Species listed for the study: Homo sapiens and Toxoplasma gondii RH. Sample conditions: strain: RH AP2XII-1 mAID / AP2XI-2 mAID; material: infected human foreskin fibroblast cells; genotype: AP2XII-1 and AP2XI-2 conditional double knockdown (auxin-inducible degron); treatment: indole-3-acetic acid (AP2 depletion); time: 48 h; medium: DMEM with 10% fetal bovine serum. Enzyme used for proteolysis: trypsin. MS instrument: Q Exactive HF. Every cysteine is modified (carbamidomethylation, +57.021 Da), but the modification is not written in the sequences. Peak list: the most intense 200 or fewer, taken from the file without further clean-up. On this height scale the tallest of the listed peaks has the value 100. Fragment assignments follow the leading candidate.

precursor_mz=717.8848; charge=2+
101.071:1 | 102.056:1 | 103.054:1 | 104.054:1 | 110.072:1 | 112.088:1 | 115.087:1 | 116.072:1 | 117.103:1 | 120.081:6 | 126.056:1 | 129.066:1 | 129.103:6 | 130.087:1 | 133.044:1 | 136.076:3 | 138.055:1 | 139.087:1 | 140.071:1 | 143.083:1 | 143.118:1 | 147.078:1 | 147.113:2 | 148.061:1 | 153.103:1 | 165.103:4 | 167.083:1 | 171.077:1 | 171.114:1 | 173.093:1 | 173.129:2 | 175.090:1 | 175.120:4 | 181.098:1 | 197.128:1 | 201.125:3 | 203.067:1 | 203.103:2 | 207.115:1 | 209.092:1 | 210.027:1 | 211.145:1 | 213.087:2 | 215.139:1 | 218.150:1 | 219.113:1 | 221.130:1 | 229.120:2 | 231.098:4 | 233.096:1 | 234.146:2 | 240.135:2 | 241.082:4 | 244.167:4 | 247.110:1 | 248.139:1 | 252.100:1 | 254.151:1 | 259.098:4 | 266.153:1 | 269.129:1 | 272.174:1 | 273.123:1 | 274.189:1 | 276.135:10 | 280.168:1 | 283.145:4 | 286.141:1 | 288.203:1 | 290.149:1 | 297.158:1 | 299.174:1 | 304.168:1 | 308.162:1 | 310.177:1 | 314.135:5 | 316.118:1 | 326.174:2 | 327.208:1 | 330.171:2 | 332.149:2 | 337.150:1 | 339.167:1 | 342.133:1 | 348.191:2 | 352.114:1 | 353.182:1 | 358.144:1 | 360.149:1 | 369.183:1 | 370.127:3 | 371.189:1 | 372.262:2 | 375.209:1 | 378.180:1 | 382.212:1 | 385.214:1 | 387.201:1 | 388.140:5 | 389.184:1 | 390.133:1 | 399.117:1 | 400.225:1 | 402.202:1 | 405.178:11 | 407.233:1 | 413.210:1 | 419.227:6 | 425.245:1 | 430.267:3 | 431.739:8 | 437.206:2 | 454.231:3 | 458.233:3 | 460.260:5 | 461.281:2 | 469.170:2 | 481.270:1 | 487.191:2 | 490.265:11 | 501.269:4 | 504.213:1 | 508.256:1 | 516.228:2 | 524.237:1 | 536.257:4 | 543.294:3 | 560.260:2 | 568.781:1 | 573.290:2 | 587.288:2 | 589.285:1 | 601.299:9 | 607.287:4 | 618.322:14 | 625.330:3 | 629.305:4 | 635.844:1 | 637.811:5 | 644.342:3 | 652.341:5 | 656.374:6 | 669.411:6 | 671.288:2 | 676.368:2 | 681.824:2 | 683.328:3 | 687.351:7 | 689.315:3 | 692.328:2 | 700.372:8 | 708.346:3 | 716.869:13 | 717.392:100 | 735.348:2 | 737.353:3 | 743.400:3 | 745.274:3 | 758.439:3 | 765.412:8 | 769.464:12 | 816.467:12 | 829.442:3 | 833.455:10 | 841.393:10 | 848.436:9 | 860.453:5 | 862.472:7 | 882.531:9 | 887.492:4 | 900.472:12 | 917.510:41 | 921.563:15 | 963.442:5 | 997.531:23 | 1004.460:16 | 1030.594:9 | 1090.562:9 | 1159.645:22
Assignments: 147.113 -> y1, 234.146 -> y2, 348.191 -> y3, 419.227 -> y4, 490.265 -> y5, 618.322 -> y6, 816.467 -> y8, 917.510 -> y9, 1030.594 -> y10, 1159.645 -> y11, 644.342 -> y12^2, 276.135 -> b2, 405.178 -> b3, 129.103 -> y1-H2O, 130.087 -> y1-NH3, 402.202 -> y4-NH3, 400.225 -> y8-NH3^2, 900.472 -> y9-NH3, 635.844 -> y12-NH3^2, 601.299 -> b5-H2O, 700.372 -> b6-H2O, 248.139 -> a2, 273.123 -> internal ANS, 299.174 -> internal VQA, 101.071 -> Imm-Q, 102.056 -> Imm-E, 120.081 -> Imm-F
Likeliest peptide: FQEITVVQAANSK (secure)
Calculated monoisotopic mass: 1433.7514 Da
Precursor mass error: +2.5 ppm
Matched intensity: 29%
Protein: RNA recognition motif-containing protein (BN1205_046310, B9PUF4)
Order taken from the database: none